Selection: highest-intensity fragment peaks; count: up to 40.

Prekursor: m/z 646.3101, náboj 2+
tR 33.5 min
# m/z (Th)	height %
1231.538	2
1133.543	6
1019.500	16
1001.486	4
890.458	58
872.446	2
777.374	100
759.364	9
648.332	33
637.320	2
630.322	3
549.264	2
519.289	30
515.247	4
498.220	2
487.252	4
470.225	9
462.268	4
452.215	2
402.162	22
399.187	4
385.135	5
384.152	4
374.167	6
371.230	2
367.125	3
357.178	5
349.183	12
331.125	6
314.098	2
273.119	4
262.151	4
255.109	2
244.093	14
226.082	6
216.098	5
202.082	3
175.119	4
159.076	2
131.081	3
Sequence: ASNEIEEGLSSR - 99%
PTMs: none; Molecular formula: C51H86N16O23; Calculated mass: 1290.6052 Da; Precursor error: +0.4 ppm; Share of listed intensity explained: 93%; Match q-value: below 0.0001; From protein: Uroporphyrinogen-III synthase (KIW84_051512, A0A9D4WML3); Taxon: Pisum sativum; Neutral mass: 1290.606 Da; Stretches of unproven order: A1-S2
Matched peaks:
| m/z | ion |
|---|---|
| 131.08 | a2 |
| 159.08 | b2 |
| 175.12 | y1 |
| 202.08 | int. SN |
| 216.10 | int. NE-CO |
| 226.08 | int. NE-H2O |
| 244.09 | int. NE |
| 255.11 | b3-H2O |
| 262.15 | y2 |
| 273.12 | b3 |
| 331.13 | int. SNE |
| 349.18 | y3 |
| 357.18 | int. NEI |
| 374.17 | a4 |
| 384.15 | b4-H2O |
| 385.14 | b4-NH3 |
| 402.16 | b4 |
| 462.27 | y4 |
| 487.25 | a5 |
| 498.22 | b5-NH3 |
| 515.25 | b5 |
| 519.29 | y5 |
| 630.32 | y6-H2O |
| 648.33 | y6 |
| 759.36 | y7-H2O |
| 777.37 | y7 |
| 872.45 | y8-H2O |
| 890.46 | y8 |
| 1001.49 | y9-H2O |
| 1019.50 | y9 |
| 1133.54 | y10 |

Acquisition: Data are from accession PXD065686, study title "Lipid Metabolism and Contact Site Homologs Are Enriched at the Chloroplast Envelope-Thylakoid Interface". The sample was prepared from Lathyrus oleraceus. Sample details: material: chloroplast membrane fraction; extract: sucrose gradient membrane fraction, in-gel tryptic digest. Digestion: trypsin. Spectra were acquired on Orbitrap Eclipse.